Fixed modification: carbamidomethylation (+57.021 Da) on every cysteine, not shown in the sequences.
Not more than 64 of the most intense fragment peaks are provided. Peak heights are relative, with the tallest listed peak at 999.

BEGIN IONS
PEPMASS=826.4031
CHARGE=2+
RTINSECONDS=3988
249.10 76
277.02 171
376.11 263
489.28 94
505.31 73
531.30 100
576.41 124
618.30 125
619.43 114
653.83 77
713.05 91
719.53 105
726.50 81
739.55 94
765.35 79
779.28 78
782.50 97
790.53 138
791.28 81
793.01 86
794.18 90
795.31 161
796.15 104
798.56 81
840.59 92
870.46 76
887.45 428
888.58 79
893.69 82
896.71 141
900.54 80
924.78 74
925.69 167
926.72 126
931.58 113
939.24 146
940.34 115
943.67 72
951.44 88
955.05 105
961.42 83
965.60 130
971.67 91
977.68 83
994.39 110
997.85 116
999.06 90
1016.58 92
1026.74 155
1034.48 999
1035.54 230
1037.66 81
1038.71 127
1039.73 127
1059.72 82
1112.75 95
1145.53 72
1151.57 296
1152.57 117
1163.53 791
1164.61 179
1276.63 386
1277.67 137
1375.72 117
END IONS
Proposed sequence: FEVIEFD(-h2o)DGSGSVLR - 80%
Neutral mass: 1650.792 Da
Identified fragments: {"a2": 249.10, "b2": 277.02, "b3": 376.11, "b4": 489.28, "y5": 531.30, "y6 or b5": 618.30, "b6": 765.35, "y8": 790.53, "y9-NH3": 870.46, "y9": 887.45, "y9 isotope": 888.58, "y10": 1034.48, "y10 isotope": 1035.54, "y11-H2O": 1145.53, "y11": 1163.53, "y11 isotope": 1164.61, "y12": 1276.63, "y12 isotope": 1277.67, "y13": 1375.72}

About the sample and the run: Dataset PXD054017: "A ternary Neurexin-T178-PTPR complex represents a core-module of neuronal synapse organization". Species listed for the study: Mus musculus and Rattus norvegicus. The sample: material: brain membrane fraction; treatment: affinity purification with anti-NRX1-3; method: Orbitrap Elite, CID top10. Protein cleavage by trypsin. Fragmented by CID. Fragments were measured at unit resolution, so match them within 0.5 m/z.